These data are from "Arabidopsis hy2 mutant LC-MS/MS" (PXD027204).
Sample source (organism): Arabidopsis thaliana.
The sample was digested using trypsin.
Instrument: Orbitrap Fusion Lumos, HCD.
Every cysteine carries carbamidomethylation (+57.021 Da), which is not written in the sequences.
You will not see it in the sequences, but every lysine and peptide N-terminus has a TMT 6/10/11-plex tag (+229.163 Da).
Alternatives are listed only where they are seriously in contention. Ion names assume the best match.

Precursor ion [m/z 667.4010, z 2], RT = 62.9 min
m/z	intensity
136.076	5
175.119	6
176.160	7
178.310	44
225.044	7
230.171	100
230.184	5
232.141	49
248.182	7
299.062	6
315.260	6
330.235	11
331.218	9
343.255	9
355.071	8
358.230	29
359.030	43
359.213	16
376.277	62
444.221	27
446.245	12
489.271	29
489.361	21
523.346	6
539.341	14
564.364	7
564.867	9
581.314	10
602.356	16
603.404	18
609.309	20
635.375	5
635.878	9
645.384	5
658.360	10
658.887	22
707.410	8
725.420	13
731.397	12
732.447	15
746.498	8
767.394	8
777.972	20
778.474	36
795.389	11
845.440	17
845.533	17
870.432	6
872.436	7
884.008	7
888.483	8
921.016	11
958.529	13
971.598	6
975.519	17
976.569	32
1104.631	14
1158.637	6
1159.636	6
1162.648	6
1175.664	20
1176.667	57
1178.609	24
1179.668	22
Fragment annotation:
y1 +K	376.277
y2 +L	489.361
y3 +N	603.404
y4 +E	732.447
y5 +L	845.533
y6 +M	976.569
b1 +Q	358.230
b2 +M	489.271
b3 +L	602.356
b4 +E	731.397
b5 +N	845.440
b6 +L	958.529
a1	330.235
precursor-NH3++	658.887
intact tag	230.171
Possible sequences:
1. QMLENLK | 99%
Modified residues: only the fixed ones
Molecular formula: C53[13C]8H106N12[15N]2O16S
Calculated mass: 1332.7841 Da
Error: +2.5 ppm
Matched intensity: 38%
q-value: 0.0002
Observed mass: 1332.787 Da